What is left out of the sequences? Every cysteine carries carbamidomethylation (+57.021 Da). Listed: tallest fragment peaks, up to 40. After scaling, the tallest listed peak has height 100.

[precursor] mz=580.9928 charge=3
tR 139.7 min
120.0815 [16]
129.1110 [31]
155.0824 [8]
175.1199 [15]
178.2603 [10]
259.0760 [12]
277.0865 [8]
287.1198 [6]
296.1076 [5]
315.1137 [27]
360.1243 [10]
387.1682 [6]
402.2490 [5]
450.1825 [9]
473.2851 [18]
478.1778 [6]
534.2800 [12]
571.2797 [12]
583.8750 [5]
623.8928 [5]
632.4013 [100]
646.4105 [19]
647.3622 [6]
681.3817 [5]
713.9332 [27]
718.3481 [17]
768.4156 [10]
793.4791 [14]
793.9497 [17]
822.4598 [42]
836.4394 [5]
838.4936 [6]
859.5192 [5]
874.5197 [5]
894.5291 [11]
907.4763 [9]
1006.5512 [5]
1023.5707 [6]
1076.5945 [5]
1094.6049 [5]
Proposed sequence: PGCYPTGAIGLIRPLR (90%)
Calculated mass: 1739.9505 Da | Precursor error: +3.5 ppm | Matched intensity: 49% | Bonds covered: 6 of 15 | Measured neutral mass: 1739.957 Da | Stretches of unproven order: T6-L15
Fragment annotation: b2 at 155.0824 | y1 at 175.1199 | a3 at 287.1198 | b3 at 315.1137 | a4 at 450.1825 | b4 at 478.1778 | y11 2+ at 583.8750 | y12-NH3 2+ at 623.8928 | y12 2+ at 632.4013 | y13 2+ at 713.9332 | y14 2+ at 793.9497 | y15 2+ at 822.4598

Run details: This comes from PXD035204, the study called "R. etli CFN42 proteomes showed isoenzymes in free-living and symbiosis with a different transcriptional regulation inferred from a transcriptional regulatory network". The sample was obtained from Rhizobium etli CFN 42. Sample details: strain: CFN42; material: bacteroids from root nodules; setting: symbiosis with Phaseolus vulgaris; time: 18 days post-inoculation. The enzyme used for digestion was trypsin. Spectra were acquired by HCD fragmentation; the instrument was LTQ.